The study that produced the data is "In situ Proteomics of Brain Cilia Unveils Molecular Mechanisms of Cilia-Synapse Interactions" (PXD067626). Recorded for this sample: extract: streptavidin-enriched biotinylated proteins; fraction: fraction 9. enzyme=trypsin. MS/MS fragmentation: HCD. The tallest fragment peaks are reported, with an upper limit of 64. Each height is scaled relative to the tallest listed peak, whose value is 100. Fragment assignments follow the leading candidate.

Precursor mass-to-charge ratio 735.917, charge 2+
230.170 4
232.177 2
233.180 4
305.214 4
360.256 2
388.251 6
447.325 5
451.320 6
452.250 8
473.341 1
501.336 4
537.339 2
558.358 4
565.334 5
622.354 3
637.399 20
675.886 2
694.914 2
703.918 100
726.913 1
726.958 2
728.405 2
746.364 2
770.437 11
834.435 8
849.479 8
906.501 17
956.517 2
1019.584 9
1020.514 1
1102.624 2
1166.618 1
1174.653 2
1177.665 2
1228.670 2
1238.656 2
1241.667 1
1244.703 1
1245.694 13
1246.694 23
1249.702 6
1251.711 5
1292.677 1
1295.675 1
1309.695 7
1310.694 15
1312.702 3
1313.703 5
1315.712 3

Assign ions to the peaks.
ion	m/z
y1	451.32
y2	637.40
y4	849.48
y5	906.50
y6	1019.58
b1	452.25
b2	565.33
b3	622.35
b5	834.44
b6	1020.51
b2-CH4SO	501.34
b3-CH4SO	558.36
b5-CH4SO	770.44
b6-CH4SO	956.52
a2	537.34
p-CH4SO²⁺	703.92
p-H2O²⁺	726.91
cleaved tag	305.21

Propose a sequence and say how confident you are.
[TMTpro]-M[Oxidation]IGPDWK[TMTpro]
Match confidence: 0.99
Other candidates: none